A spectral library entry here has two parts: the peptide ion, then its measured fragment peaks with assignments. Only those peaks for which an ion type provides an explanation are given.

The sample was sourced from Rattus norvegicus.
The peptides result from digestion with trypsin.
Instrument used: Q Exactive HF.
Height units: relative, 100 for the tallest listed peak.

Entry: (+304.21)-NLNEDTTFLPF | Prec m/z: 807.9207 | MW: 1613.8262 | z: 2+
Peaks
263.139=100.0 y2+;1074.538=62.8 b7-H2O+;120.081=47.3 imm F;
890.453=35.3 b5+;1092.549=28.4 b7+;775.426=28.2 b4+;
646.384=27.5 b3+;991.501=18.5 b6+;532.341=18.3 b2+;
1239.618=16.9 b8+;419.257=16.5 b1+;1221.605=14.8 b8-H2O+;
1211.622=11.7 a8+;973.489=8.7 b6-H2O+;873.426=8.5 b5-NH3+;
1352.702=5.6 b9+;758.400=5.0 b4-NH3+;376.223=4.8 y3+;
1064.553=4.7 a7+;1324.707=2.8 a9+;166.086=2.7 y1+;
747.431=2.6 a4+;245.077=2.6 int(ED);504.346=2.5 a2+;
244.093=2.0 int(NE);963.506=2.0 a6+;305.214=1.9 intact tag;
211.144=1.9 int(LP);359.119=1.6 int(NED);183.149=1.5 int(LP-CO);
618.388=1.2 a3+
//
Estimated probability: 99%

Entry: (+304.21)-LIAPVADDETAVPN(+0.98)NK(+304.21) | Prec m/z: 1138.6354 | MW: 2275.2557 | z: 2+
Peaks
777.442=100.0 y4+;602.419=39.1 b3+;565.362=31.0 y2+;
531.382=28.3 b2+;418.298=26.7 b1+;1499.827=20.1 b12+;
1400.759=16.4 b11+;2276.264=12.6 prec+;798.540=11.2 b5+;
680.389=9.4 y3+;451.320=8.1 y1+;1329.722=7.8 b10+;
390.303=7.4 a1+;984.604=7.0 b7+;305.214=6.9 intact tag;
1099.631=6.8 b8+;869.577=6.0 b6+;876.510=5.5 y5+;
1382.748=4.9 b11-H2O+;1228.675=4.7 b9+;759.432=3.7 y4-H2O+;
1674.851=3.6 y13+;760.419=3.5 y4-NH3+;947.548=2.9 y6+;
1711.906=2.8 b14+;1311.710=2.7 b10-H2O+;1471.832=2.6 a12+;
503.387=2.5 a2+;1372.766=2.3 a11+;574.425=2.2 a3+;
770.545=2.2 a5+;1048.595=2.1 y7+;498.219=2.1 int(PVADD);
699.472=2.1 b4+;383.192=2.1 int(PVAD);627.262=1.9 int(PVADDE);
1292.666=1.8 y9+;1177.639=1.8 y8+;1745.886=1.5 y14+;
1478.728=1.4 y11+;1481.820=1.3 b12-H2O+;548.336=1.2 y2-NH3+;
1407.691=1.1 y10+
//
Estimated probability: 99%

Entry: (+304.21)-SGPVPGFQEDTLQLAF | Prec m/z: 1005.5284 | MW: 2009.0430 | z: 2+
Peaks
645.389=100.0 b4+;617.394=22.9 a4+;674.278=13.5 int(PGFQED);
946.532=13.0 b7+;1074.591=10.0 b8+;430.208=8.6 int(PGFQ);
1419.709=8.6 b11+;559.251=7.7 int(PGFQE);1203.632=7.3 b9+;
242.150=6.8 int(LQ);799.464=6.2 b6+;120.081=6.0 imm F;
392.247=5.7 b1+;1318.661=5.4 b10+;305.214=4.3 intact tag;
449.267=3.0 b2+;918.536=2.9 a7+;1401.695=2.9 b11-H2O+;
214.155=2.6 int(LQ-CO);185.128=2.3 int(LA);217.082=2.3 int(DT);
1532.788=2.2 b12+;166.086=2.2 y1+;546.321=2.1 b3+;
313.187=1.9 int(QLA);197.128=1.8 int(PV)
//
Estimated probability: 99%

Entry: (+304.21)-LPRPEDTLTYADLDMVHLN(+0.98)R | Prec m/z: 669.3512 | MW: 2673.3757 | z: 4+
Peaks
1676.881=100.0 b12+;1327.754=70.5 b9+;540.289=67.6 y4+;
1904.992=64.1 b14+;136.076=58.7 imm Y;1309.744=43.9 b9-H2O+;
885.424=42.3 y7+;1490.818=37.2 b10+;770.397=34.5 y6+;
639.357=31.8 y5+;1226.706=29.9 b8+;110.071=28.0 imm H;
175.119=23.5 y1+;1113.622=22.9 b7+;1012.575=22.0 b6+;
1561.855=21.2 b11+;1113.535=17.3 y9+;403.230=16.3 y3+;
998.508=15.6 y8+;1198.712=12.6 a8+;1299.758=11.7 a9+;
1184.572=11.2 y10+;1462.823=11.0 a10+;418.298=10.8 b1+;
1472.807=10.6 b10-H2O+;305.214=7.3 intact tag;201.123=5.8 int(DL-CO);
1789.963=5.4 b13+;290.146=5.3 y2+;251.150=5.2 int(HL);
523.262=5.2 y4-NH3+;229.118=5.1 int(DL);350.135=4.2 int(YAD);
1347.637=4.2 y11+;237.134=3.5 int(VH);1658.872=3.4 b12-H2O+;
654.425=3.4 b3-NH3+
//
Estimated probability: 99%